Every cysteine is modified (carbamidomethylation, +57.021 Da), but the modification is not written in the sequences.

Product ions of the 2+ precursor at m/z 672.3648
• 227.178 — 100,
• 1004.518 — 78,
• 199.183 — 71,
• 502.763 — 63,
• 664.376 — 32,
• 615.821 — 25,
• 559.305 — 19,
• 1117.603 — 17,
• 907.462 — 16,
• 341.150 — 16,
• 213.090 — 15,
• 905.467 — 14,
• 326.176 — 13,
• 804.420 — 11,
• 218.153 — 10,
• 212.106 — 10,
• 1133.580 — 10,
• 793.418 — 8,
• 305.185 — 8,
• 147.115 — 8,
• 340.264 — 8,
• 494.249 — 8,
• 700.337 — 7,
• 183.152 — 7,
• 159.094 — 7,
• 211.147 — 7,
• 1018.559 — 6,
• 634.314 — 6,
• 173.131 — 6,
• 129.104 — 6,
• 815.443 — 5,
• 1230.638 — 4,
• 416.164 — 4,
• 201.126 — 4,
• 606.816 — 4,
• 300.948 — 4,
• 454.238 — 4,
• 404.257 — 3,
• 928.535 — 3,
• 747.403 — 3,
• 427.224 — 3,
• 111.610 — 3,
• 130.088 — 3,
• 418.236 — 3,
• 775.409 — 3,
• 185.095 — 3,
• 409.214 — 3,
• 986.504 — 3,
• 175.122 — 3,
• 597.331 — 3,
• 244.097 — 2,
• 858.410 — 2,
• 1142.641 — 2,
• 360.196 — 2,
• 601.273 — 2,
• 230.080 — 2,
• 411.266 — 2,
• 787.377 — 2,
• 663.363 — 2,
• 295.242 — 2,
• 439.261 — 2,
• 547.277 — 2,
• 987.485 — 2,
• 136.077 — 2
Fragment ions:
y1	147.12
y2	218.15
y4	418.24
y5	547.28
y6	634.31
y7	747.40
y8	804.42
y9	905.47
y10	1018.56
y11	1133.58
y12	1230.64
y12 2+	615.82
b2	211.15
b3	326.18
b4	439.26
b6	597.33
y1-H2O	129.10
y1-NH3	130.09
y2-NH3	201.13
y12-H2O 2+	606.82
a2	183.15
a4	411.27
prec-H2O 2+	663.36
int PDLT	427.22
Match: IPDLTGLSEAEAK, 99%
Matched intensity: 22%; Protein: non-specific serine/threonine protein kinase (pknB, A0AAW9JYJ3); Organism: Carnobacterium maltaromaticum; Residues whose order the peaks leave open: A10-E11
Likely co-fragmented peptide: LILPNEPYVSAK, charge 2, m/z 672.39; its peaks: b2 227.18, y3 305.19, b3 340.26, y4 404.26, y6 664.38, y7 793.42, y8 907.46, y9 1004.52, y10 1117.60

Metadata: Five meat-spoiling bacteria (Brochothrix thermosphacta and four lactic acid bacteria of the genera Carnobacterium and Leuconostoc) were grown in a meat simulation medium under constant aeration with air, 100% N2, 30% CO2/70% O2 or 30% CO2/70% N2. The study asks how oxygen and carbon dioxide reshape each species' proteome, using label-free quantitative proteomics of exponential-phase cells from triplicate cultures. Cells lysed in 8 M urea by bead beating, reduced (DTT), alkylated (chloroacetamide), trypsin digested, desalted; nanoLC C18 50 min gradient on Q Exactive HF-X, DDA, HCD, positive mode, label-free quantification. Sample details: material: bacterial cells; medium: meat simulation medium; time: exponential growth phase. Proteins were digested with trypsin. Spectra were acquired by HCD fragmentation; the instrument was Q Exactive HF-X.